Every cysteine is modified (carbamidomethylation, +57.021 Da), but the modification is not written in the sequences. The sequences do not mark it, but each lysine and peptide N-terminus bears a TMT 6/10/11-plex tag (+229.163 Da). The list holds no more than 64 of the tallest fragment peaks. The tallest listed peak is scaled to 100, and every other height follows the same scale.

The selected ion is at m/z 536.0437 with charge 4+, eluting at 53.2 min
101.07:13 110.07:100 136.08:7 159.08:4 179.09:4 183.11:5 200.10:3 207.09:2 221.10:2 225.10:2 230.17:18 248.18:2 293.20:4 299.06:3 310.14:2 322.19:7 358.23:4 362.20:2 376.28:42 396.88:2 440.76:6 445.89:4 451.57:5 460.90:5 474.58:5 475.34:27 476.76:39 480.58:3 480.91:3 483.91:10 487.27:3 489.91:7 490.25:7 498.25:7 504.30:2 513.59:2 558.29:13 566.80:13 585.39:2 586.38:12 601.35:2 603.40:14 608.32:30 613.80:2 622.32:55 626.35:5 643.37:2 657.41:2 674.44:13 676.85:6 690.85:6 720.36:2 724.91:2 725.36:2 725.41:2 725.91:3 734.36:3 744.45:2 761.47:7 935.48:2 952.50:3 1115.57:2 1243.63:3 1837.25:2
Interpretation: QERPPDYQHSAQVK, very high
Modifications: only the fixed ones
Calculated monoisotopic mass: 2140.1431 Da
Protein: Extended synaptotagmin-2 (Esyt2, Q3TZZ7)
Location: 584-597
Taxon: Mus musculus
Peak assignments:
376.28,y1
475.34,y2
603.40,y3
674.44,y4
761.47,y5
358.23,b1
487.27,b2
643.37,b3
322.19,b3(2+)
952.50,b6
476.76,b6(2+)
1115.57,b7
558.29,b7(2+)
1243.63,b8
622.32,b8(2+)
690.85,b9(2+)
460.90,b9(3+)
734.36,b10(2+)
489.91,b10(3+)
513.59,b11(3+)
585.39,y3-H2O
586.38,y3-NH3
657.41,y4-NH3
744.45,y5-NH3
440.76,y6-H2O(2+)
626.35,b3-NH3
362.20,b4-NH3(2+)
935.48,b6-NH3
613.80,b8-NH3(2+)
725.36,b10-H2O(2+)
159.08,internal-SA
200.10,internal-AQ
207.09,internal-HS-H2O
225.10,internal-HS
310.14,internal-PPD
101.07,imm(Q)
110.07,imm(H)
136.08,imm(Y)
230.17,whole tag
490.25,b10(3+) M+1

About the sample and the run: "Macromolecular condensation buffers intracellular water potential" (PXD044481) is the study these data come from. Sample species: Mus musculus. Recorded for this sample: material: primary lung fibroblasts; tmt channels: control, hypoosmotic, hyperosmotic, low temperature, high temperature (duplicates) mixed in one run. The peptides come from proteins digested with trypsin. MS instrument: Q Exactive | fragmentation: HCD.